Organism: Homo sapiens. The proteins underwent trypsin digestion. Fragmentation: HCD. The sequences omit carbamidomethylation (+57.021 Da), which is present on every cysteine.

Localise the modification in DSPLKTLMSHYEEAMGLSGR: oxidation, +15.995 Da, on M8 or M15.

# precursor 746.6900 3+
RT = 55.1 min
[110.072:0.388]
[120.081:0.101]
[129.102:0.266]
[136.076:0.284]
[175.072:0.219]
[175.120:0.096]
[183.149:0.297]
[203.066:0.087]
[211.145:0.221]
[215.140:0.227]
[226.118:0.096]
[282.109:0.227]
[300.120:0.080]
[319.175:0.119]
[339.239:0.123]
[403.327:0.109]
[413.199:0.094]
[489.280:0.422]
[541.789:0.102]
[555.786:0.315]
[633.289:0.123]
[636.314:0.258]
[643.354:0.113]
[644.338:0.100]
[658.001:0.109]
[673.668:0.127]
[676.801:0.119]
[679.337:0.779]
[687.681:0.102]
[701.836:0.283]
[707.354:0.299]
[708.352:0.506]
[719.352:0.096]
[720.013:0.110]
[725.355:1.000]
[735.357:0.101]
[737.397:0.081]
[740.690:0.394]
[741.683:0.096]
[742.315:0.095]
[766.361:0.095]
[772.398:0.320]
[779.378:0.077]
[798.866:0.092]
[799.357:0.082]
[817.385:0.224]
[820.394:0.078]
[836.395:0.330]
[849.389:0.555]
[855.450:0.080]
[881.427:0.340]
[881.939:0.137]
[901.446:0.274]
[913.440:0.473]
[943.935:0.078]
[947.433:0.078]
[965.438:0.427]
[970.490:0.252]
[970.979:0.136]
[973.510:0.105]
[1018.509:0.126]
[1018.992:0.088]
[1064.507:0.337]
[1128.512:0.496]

The modified residue is M15: DSPLKTLMSHYEEAM[+15.9949]GLSGR. Putting the modification on M15 matches y8 at 836.395, y9 at 965.438 and y10 at 1128.512; putting it on M8 does not.

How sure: 0.99
Peaks accounted for:
m/z 175.120: y1
m/z 319.175: y3
m/z 489.280: y5
m/z 636.314: y6
m/z 707.354: y7
m/z 836.395: y8
m/z 965.438: y9
m/z 1128.512: y10
m/z 633.289: y11++
m/z 676.801: y12++
m/z 742.315: y13++
m/z 798.866: y14++
m/z 849.389: y15++
m/z 913.440: y16++
m/z 1018.509: y18++
m/z 679.337: y18+++
m/z 708.352: y19+++
m/z 203.066: b2
m/z 300.120: b3
m/z 413.199: b4
m/z 973.510: b9
m/z 555.786: b10++
m/z 701.836: b12++
m/z 766.361: b13++
m/z 643.354: y7-CH4SO
m/z 772.398: y8-CH4SO
m/z 901.446: y9-CH4SO
m/z 947.433: y9-H2O
m/z 1064.507: y10-CH4SO
m/z 817.385: y15-CH4SO++
m/z 282.109: b3-H2O
m/z 175.072: a2
m/z 725.355: parent-CH4SO+++
m/z 740.690: parent-H2O+++
m/z 183.149: int(PL-CO)
m/z 211.145: int(PL)
m/z 215.140: int(TL)
m/z 339.239: int(PLK)
m/z 110.072: H immonium
m/z 136.076: Y immonium